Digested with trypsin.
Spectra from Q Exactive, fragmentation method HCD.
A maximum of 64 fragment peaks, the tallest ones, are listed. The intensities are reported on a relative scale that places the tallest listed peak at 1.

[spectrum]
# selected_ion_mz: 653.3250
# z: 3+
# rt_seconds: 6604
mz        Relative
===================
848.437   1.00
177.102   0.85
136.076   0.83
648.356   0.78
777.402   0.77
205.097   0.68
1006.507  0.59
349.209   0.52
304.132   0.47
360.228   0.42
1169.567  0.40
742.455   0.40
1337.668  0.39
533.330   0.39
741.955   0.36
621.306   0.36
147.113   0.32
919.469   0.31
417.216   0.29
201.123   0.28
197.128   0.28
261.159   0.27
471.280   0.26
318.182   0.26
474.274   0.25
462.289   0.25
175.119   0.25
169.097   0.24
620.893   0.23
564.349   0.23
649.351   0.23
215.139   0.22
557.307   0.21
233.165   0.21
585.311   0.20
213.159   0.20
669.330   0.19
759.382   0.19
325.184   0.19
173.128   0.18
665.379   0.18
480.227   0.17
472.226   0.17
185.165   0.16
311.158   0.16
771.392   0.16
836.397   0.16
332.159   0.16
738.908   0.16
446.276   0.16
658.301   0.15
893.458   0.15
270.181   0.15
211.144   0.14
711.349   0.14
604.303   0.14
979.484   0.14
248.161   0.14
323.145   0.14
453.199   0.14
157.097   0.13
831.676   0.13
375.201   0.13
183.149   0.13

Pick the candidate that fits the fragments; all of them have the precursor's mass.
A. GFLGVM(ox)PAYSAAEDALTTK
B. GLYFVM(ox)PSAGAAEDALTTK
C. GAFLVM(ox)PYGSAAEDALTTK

A, sequence GFLGVM(ox)PAYSAAEDALTTK.

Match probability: 99%
Fragment assignments: Imm-Y (136.076), y1 (147.113), GV internal (157.097), PA internal (169.097), a2 (177.102), LT-H2O internal (197.128), b2 (205.097), LT internal (215.139), FL-CO internal (233.165), y2 (248.161), FL internal (261.159), LGV internal (270.181), GVM(ox) internal (304.132), b3 (318.182), PAY internal (332.159), y3 (349.209), b4 (375.201), LGVM(ox) internal (417.216), a5 (446.276), y4 (462.289), b5 (474.274), y5 (533.330), b6-CH4SO (557.307), b6 (621.306), y6 (648.356), y13++ (669.330), y7-H2O (759.382), b8-H2O (771.392), y7 (777.402), y8 (848.437), y9 (919.469), parent++ (979.484), y10 (1006.507), y11 (1169.567), y13 (1337.668)